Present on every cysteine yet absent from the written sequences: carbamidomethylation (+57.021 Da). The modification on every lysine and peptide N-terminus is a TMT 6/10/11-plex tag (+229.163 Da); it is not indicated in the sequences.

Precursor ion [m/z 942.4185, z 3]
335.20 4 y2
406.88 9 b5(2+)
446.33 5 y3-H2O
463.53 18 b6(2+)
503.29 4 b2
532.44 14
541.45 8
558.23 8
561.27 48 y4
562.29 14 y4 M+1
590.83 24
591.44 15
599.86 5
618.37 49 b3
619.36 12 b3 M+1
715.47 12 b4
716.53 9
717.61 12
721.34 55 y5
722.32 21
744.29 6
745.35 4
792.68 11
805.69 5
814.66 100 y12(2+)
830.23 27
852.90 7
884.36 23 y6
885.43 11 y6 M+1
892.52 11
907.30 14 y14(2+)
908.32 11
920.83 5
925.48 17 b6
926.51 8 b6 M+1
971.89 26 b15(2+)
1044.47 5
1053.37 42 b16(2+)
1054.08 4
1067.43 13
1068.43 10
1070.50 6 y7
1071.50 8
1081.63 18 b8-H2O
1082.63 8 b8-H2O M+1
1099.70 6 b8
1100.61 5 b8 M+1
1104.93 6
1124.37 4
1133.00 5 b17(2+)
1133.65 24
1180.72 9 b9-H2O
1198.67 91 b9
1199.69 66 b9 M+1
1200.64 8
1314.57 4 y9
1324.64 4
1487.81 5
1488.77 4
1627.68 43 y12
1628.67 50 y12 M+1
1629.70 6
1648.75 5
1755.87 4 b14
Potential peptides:
* CLDPPLSSVPSEDEWYCPECR (0.99)
PTMs: only the fixed ones; Molecular formula: C118[13C]4H182N29[15N]O41S3; Calculated monoisotopic mass: 2824.2345 Da; Precursor error: -0.3 ppm; Backbone bonds with an ion: 14 of 20; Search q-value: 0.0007; Organism: Homo sapiens; Cleavage: one end was not made by the enzyme; Order not fixed by the main ion series: C1-L2, P10-E12, D13-E14, P18-E19, C20-R21

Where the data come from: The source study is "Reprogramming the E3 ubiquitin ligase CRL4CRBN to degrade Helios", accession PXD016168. Sample source (organism): Homo sapiens. Experimental condition: run type: fraction series; strain: Jurkat; material: cells; health: T-cell acute lymphoblastic leukemia cell line; time: 4 hours; tmt channels: vehicle (DMSO) x3, ALV1 1 µM, ALV2 1 µM; fraction: 13. The protease used was trypsin. Spectra were acquired by CID fragmentation; the instrument was Orbitrap Fusion Lumos. Fragment m/z values are accurate only to about 0.5.